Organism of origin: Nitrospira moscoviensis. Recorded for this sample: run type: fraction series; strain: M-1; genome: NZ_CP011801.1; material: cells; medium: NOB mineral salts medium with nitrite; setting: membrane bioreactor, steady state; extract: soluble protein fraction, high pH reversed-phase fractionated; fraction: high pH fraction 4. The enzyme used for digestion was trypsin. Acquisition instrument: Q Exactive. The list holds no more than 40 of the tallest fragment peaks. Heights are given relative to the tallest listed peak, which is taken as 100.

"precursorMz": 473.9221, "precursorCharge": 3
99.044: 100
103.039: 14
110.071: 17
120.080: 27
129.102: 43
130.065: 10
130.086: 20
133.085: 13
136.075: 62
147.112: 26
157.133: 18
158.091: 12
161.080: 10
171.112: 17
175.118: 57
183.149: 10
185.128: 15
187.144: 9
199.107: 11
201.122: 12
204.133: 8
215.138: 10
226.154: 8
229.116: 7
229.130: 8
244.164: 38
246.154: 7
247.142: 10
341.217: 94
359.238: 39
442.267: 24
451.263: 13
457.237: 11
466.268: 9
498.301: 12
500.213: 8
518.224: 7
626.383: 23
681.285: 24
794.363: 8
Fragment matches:
* 129.10 = y1-H2O
* 130.09 = y1-NH3
* 136.08 = imm Y
* 147.11 = y1
* 157.13 = internal-LA-CO
* 171.11 = y3²⁺
* 185.13 = internal-LA
* 187.14 = internal-IT-CO
* 199.11 = internal-TP
* 215.14 = internal-IT
* 226.15 = y2-H2O
* 244.16 = y2
* 341.22 = y3
* 442.27 = y4
* 500.21 = b4-H2O
* 518.22 = b4
* 626.38 = y6
* 681.29 = b5
Candidates, best first:
- KMEEYLAITPPK [0.99]
Modified residues: none; Error: -2.4 ppm; Bond coverage: 7 of 11; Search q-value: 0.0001; Organism: Nitrospira moscoviensis; Precursor neutral mass: 1418.744 Da